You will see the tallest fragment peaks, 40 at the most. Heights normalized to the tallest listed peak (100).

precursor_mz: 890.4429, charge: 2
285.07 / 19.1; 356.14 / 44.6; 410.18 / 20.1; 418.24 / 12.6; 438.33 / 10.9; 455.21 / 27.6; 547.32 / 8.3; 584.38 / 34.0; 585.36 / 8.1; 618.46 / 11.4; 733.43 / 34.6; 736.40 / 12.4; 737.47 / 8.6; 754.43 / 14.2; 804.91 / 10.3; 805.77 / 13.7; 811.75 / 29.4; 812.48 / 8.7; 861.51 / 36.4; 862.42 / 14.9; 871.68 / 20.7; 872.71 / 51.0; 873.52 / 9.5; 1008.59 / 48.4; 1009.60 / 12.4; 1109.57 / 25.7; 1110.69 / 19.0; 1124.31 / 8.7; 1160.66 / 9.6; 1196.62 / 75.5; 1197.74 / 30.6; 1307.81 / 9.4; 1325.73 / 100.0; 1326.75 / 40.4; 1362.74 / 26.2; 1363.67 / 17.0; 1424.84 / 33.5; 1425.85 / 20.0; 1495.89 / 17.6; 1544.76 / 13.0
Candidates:
  [+57.0215]-LNAVESTFQDAESIAK (85%)
Theoretical neutral mass: 1778.8687 Da; Precursor error: +1.5 ppm; Backbone bonds with an ion: 12 of 15; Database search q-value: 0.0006; Neutral mass: 1778.871 Da; Order taken from the database: S13-K16
Peak identities:
* 1325.73 = y_12
* 1196.62 = y_11
* 1008.59 = y_9
* 356.14 = b_3
* 1326.75 = y_12 M+1
* 861.51 = y_8
* 733.43 = y_7
* 584.38 = b_5
* 1424.84 = y_13
* 1197.74 = y_11 M+1
* 455.21 = b_4
* 1362.74 = b_12
* 1109.57 = y_10
* 1425.85 = y_13 M+1
* 1110.69 = y_10 M+1
* 1495.89 = y_14
* 1363.67 = b_12 M+1
* 862.42 = y_8 M+1
* 754.43 = b_7-H2O
* 805.77 = y_15++
* 1544.76 = b_14-H2O
* 418.24 = y_4
* 1009.60 = y_9 M+1
* 618.46 = y_6
* 438.33 = b_4-NH3
* 547.32 = y_5
* 585.36 = b_5 M+1

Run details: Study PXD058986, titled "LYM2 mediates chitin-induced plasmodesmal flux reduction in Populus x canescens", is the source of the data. Species sampled: Populus tremula x Populus alba. Experimental condition: strain: INRA 717-1B4; material: leaf; extract: chitin bead affinity pull-down, SDS-PAGE gel slice in-gel tryptic digest. Protein cleavage by trypsin. Data were collected on LTQ Orbitrap Velos. MS2 resolution: low (0.5 m/z tolerance).